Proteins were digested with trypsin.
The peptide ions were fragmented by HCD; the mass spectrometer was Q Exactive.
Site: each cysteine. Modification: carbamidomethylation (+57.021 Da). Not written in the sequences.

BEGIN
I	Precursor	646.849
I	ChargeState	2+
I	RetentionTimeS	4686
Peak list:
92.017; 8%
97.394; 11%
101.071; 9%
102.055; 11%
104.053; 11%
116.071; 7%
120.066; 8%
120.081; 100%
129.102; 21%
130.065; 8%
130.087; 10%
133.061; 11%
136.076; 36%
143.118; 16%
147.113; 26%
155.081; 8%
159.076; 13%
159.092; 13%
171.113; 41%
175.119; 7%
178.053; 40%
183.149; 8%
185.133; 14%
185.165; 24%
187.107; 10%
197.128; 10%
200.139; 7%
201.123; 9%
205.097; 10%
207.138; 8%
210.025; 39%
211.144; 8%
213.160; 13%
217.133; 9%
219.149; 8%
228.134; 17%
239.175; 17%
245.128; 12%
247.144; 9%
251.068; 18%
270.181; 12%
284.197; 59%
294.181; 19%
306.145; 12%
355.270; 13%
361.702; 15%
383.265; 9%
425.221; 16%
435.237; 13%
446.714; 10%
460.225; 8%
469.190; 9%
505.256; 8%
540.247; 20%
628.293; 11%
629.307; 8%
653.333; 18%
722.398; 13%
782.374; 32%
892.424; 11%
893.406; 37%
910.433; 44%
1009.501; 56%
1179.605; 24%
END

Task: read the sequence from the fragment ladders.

The precursor is at m/z 646.849, its charge is 2+, and its neutral mass is 1291.683 Da.

For the y series, read from the C-terminus and start from water plus a proton (19.018):
y1 147.113: +128.095 = K
y2 294.181: +147.068 = F
y3 425.221: +131.040 = M
y4 540.247: +115.026 = D
y5 653.333: +113.086 = L/I
y6 782.374: +129.041 = E
y7 910.433: +128.059 = Q
y8 1009.501: +99.068 = V
y10 1179.605: +170.104 = maybe A + V, or G + L/I; order not shown
How far from the last y ion to MH+? 113.09 = L/I

b series, N-terminal residue first, counted from a proton (1.007):
b2 171.113: +170.106 = maybe A + V, or G + L/I; order not shown
b3 284.197: +113.084 = L/I
b4 383.265: +99.068 = V

Across the two ladders, b 171.113 to the complement of y 1179.605: 57.02 = G

Matched to IGIVQEIDMFK, 1291.685 Da calc. Note that the steps do not separate L from I.

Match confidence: near certain
Ion assignments: 147.113 [y1], 294.181 [y2], 425.221 [y3], 540.247 [y4], 653.333 [y5], 782.374 [y6], 910.433 [y7], 1009.501 [y8], 505.256 [y8(2+)], 1179.605 [y10], 171.113 [b2], 284.197 [b3], 383.265 [b4], 129.102 [y1-18], 130.087 [y1-17], 892.424 [y7-18], 893.406 [y7-17], 446.714 [y7-18(2+)], 143.118 [a2], 355.270 [a4], 185.165 [internal IV-28], 200.139 [internal VQ-28], 213.160 [internal IV], 228.134 [internal VQ], 270.181 [internal GIV], 101.071 [Q immonium], 102.055 [E immonium], 104.053 [M immonium], 120.081 [F immonium]